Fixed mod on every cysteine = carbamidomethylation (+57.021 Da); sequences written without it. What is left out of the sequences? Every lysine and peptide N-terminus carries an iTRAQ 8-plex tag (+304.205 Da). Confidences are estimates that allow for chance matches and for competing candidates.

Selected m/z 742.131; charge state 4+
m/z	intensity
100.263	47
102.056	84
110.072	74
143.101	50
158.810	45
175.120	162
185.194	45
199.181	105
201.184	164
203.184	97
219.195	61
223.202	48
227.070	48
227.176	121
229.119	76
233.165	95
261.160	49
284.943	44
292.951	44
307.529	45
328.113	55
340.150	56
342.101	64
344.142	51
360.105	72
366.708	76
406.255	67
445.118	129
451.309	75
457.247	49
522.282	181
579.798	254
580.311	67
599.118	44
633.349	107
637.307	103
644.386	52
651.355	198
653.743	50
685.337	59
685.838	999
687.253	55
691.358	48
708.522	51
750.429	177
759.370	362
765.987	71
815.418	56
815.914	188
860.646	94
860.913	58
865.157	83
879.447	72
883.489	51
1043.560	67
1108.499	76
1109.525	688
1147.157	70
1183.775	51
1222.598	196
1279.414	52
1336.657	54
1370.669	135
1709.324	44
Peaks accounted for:
y1 +R: 175.120
y5: 1043.560
y5^2: 522.282
y6^2 +D: 579.798
y7^2 +D: 637.307
y8 +P: 1370.669
y8^2: 685.838
y9^2 +F: 759.370
y10^2 +I: 815.914
b1 +T: 406.255
b4 +SGT: 651.355
b5 +V: 750.429
b8 +EDD: 1109.525
b9 +L: 1222.598
b4-H2O: 633.349
int(LI-CO): 199.181
int(LI): 227.176
int(VE): 229.119
int(IF-CO): 233.165
int(IF): 261.160
int(PDD): 328.113
int(VED): 344.142
int(EDD): 360.105
immonium E: 102.056
Leading candidate: TSGTVEDDLIIFPDDCEFKR
Confidence: 99%
Modified residues: only the fixed ones | Formula: C116[13C]14H205N31[15N]2O43S | Theoretical neutral mass: 2964.5000 Da | Intensity explained: 65% | Bond coverage: 12 of 19 | Protein: Proteasomal ubiquitin receptor ADRM1 (Adrm1, Q9JMB5) | Neutral mass: 2964.495 Da

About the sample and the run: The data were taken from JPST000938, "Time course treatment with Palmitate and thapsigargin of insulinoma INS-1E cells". Sample species: Rattus rattus. Sample conditions: material: INS-1E insulinoma cells; strain: INS-1E. Proteins were cut into peptides with trypsin. How were the spectra acquired? On LTQ Orbitrap Velos, using HCD.